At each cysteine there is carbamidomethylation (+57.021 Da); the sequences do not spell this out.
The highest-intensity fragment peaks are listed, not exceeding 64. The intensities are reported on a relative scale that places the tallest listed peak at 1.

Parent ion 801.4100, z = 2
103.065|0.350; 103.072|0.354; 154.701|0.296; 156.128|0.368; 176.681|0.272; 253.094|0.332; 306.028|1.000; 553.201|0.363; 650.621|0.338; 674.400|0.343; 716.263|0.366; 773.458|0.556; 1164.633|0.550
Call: (fo)-SHGQDYLVGNKLSR
How sure: 0.30
Other contenders: S(fo)HGQDYLVGNKLSR (0.10)
Too few site-determining ions to place the modification firmly.
Observed mass: 1600.805 Da
Interpreted peaks under the best match:
| m/z | ion |
|---|---|
| 253.09 | b(2) |
| 553.20 | b(5) |
| 674.40 | y(6) |
| 716.26 | b(6) |
| 773.46 | y(7) |
| 1164.63 | y(10) |

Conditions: The sample is from Homo sapiens. Sample conditions: run type: fraction series; material: kidney cortex biopsy, pooled; fraction: gel slice 19. The protein sample was treated with trypsin for digestion. Data acquired on Q Exactive HF.